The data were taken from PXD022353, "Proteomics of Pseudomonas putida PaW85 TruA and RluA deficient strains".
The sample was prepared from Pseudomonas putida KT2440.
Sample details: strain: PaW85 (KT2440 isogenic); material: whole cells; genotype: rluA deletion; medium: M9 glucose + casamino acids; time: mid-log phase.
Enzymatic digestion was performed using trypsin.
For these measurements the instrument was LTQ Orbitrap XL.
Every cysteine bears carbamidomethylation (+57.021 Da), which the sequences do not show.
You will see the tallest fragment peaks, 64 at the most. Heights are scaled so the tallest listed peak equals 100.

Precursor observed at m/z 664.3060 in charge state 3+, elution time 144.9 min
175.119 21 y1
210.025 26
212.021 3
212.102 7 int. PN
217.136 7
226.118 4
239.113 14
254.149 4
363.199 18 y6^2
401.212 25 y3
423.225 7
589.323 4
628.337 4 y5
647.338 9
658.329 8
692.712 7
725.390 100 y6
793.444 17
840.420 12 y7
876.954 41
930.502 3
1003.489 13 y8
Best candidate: NWQCGTLQYDPNLPER (prob. 90%)
Modified residues: only the fixed ones
Elemental formula: C86H127N25O28S
Monoisotopic mass: 1989.9003 Da
Mass error: -2.1 ppm
Cleavages seen: 6 of 15
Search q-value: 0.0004
Source protein: Threonine--tRNA ligase (thrS, Q88K27)
Position in protein: 476-491
Residues the ladder does not order: N1-Q8, N12-L13, P14-E15